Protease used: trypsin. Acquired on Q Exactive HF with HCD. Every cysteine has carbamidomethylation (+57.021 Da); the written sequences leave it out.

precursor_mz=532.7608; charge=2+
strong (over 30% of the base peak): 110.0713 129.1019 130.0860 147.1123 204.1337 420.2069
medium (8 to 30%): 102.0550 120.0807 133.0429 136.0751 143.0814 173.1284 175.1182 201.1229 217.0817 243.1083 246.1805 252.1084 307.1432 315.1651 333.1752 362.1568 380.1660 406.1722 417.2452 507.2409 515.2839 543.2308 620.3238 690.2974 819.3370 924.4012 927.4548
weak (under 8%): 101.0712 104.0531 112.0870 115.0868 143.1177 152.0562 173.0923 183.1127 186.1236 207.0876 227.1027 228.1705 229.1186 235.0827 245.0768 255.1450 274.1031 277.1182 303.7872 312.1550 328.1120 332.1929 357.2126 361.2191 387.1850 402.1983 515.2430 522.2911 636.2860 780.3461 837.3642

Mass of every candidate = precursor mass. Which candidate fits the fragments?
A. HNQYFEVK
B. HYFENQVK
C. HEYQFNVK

It is A, HNQYFEVK.

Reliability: firm
Peak assignments:
* 101.07 = immonium Q
* 102.06 = immonium E
* 110.07 = immonium H
* 120.08 = immonium F
* 129.10 = y1-H2O
* 130.09 = y1-NH3
* 136.08 = immonium Y
* 147.11 = y1
* 201.12 = int. EV-CO
* 228.17 = y2-H2O
* 229.12 = int. EV
* 235.08 = b2-NH3
* 243.11 = int. NQ
* 246.18 = y2
* 252.11 = b2
* 277.12 = int. FE
* 357.21 = y3-H2O
* 362.16 = b3-H2O
* 380.17 = b3
* 406.17 = int. NQY
* 522.29 = y4
* 543.23 = b4
* 690.30 = b5
* 819.34 = b6
* 927.45 = y7